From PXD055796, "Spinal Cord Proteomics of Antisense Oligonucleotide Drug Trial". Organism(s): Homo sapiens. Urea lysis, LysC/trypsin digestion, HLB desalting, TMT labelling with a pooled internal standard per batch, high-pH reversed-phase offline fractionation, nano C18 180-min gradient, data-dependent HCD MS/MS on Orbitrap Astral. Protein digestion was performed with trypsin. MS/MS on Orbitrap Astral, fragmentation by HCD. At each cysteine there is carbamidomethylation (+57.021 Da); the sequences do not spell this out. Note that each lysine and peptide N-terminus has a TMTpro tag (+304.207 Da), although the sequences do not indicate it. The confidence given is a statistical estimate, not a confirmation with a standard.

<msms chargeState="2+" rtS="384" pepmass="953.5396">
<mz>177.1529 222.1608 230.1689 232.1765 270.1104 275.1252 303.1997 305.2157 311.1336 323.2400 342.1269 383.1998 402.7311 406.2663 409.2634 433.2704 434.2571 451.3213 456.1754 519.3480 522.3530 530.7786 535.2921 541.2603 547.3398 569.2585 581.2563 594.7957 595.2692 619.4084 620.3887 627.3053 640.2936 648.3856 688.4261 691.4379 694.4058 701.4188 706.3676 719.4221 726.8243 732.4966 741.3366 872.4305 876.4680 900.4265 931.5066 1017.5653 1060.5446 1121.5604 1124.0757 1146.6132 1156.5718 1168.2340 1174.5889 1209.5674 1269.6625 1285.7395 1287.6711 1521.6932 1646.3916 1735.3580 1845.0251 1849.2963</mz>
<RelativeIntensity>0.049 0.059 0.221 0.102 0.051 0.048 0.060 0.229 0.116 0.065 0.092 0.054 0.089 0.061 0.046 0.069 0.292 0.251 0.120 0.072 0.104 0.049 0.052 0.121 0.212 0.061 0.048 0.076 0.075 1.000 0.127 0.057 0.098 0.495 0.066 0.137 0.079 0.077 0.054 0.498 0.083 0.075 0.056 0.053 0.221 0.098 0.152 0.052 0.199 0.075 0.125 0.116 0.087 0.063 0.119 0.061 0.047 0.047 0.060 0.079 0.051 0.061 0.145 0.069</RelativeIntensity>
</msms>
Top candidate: ELTAPDENIPAK 0.99
Backbone bonds with an ion: 10 of 11
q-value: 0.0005
Protein match: DNA topoisomerase 1 (TOP1, P11387)
Location: 604-615
Organism: Homo sapiens
Neutral mass: 1905.065 Da
Order not shown by the fragments: P5-D6
Fragment ions:
* 305.2157 = intact tag
* 342.1269 = internal PDE
* 406.2663 = a1
* 434.2571 = b1
* 451.3213 = y1
* 519.3480 = a2
* 522.3530 = y2
* 547.3398 = b2
* 569.2585 = internal PDENI
* 619.4084 = y3
* 620.3887 = a3
* 648.3856 = b3
* 701.4188 = b4-H2O
* 719.4221 = b4
* 732.4966 = y4
* 931.5066 = b6
* 1060.5446 = b7
* 1156.5718 = b8-H2O
* 1174.5889 = b8
* 1269.6625 = b9-H2O
* 1287.6711 = b9